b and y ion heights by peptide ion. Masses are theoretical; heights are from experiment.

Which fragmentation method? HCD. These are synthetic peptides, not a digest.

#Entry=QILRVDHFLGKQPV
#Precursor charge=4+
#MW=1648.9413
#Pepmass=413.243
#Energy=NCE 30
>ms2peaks
118.086; 8 y1
215.139; 100 y2
343.198; 5 y3
393.893; 3 b10³⁺
431.748; 7 b7²⁺
432.579; 12 y11³⁺
436.591; 5 b11³⁺
463.266; 4 y8²⁺
470.273; 17 y12³⁺
471.293; 3 y4
528.314; 24 y5
590.335; 12 b10²⁺
610.404; 2 b5
641.398; 10 y6
654.383; 8 b11²⁺
725.430; 7 b6
862.489; 3 b7
1179.663; 3 b10

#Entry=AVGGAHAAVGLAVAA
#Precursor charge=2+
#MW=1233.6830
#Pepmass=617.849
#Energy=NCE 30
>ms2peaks
161.092; 29 y2
171.113; 17 b2
260.160; 6 y3
367.701; 3 b9²⁺
396.212; 6 b10²⁺
452.754; 46 b11²⁺
488.272; 34 b12²⁺
493.252; 5 b6
537.806; 4 b13²⁺
564.289; 8 b7
573.325; 3 b14²⁺
582.330; 2 y14²⁺
635.326; 10 b8
734.394; 18 b9
791.416; 24 b10
904.500; 41 b11
975.537; 100 b12
1074.605; 8 b13

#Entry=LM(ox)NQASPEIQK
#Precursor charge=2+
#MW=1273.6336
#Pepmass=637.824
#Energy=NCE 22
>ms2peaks
147.113; 19 y1
261.127; 79 b2
275.171; 31 y2
375.170; 16 b3
388.255; 13 y3
503.228; 40 b4
507.764; 12 y9²⁺
517.298; 2 y4
574.265; 35 b5
581.282; 37 y10²⁺
614.351; 79 y5
661.297; 27 b6
701.383; 68 y6
772.420; 66 y7
887.393; 6 b8
900.479; 14 y8
1000.477; 11 b9
1014.521; 100 y9
1128.535; 9 b10

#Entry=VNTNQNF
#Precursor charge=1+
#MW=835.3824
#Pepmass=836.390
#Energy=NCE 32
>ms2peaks
166.086; 32 y1
214.119; 100 b2
280.129; 23 y2
315.166; 56 b3
408.188; 31 y3
429.209; 59 b4
522.231; 37 y4
557.268; 50 b5

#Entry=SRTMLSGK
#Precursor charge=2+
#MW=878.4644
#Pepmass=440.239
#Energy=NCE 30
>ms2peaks
147.113; 100 y1
204.134; 85 y2
244.140; 10 b2
291.166; 60 y3
345.188; 10 b3
404.250; 14 y4
476.229; 44 b4
535.291; 6 y5
589.313; 89 b5
636.339; 23 y6
676.345; 73 b6
733.366; 87 b7

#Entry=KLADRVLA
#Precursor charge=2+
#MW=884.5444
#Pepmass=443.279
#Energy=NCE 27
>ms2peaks
203.139; 3 y2
242.186; 6 b2
292.679; 3 b5²⁺
342.214; 2 b6²⁺
398.756; 11 b7²⁺
428.250; 1 b4
458.309; 6 y4
573.336; 9 y5
584.352; 2 b5
644.373; 100 y6
683.420; 2 b6
757.457; 97 y7

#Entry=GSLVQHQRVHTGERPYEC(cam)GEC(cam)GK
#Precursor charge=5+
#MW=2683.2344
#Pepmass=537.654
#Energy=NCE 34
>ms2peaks
145.061; 18 b2
147.113; 19 y1
204.134; 26 y2
258.145; 4 b3
355.633; 4 y6²⁺
357.213; 2 b4
364.165; 42 y3
434.234; 3 b12³⁺
493.208; 7 y4
550.229; 24 y5
571.812; 3 b10²⁺
628.263; 3 y10²⁺
645.625; 15 y16³⁺
659.001; 5 b17³⁺
688.311; 35 y17³⁺
692.785; 3 y11²⁺
710.260; 15 y6
712.345; 5 b18³⁺
721.295; 22 y12²⁺
731.352; 3 b19³⁺
733.997; 100 y18³⁺
771.819; 25 y13²⁺
776.683; 56 y19³⁺
809.706; 12 y20³⁺
839.302; 3 y7
840.349; 7 y14²⁺
889.883; 2 y15²⁺
967.933; 3 y16²⁺
1099.418; 6 y9

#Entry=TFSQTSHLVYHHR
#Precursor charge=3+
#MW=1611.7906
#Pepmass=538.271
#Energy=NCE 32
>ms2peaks
175.119; 12 y1
225.122; 2 y3²⁺
249.123; 14 b2
306.654; 2 y4²⁺
312.178; 10 y2
336.155; 1 b3
449.237; 12 y3
481.259; 11 y7²⁺
524.775; 10 y8²⁺
575.299; 18 y9²⁺
612.300; 25 y4
639.329; 6 y10²⁺
682.845; 100 y11²⁺
711.369; 22 y5
756.379; 10 y12²⁺
824.453; 18 y6
961.511; 7 y7
1048.544; 6 y8
1149.591; 5 y9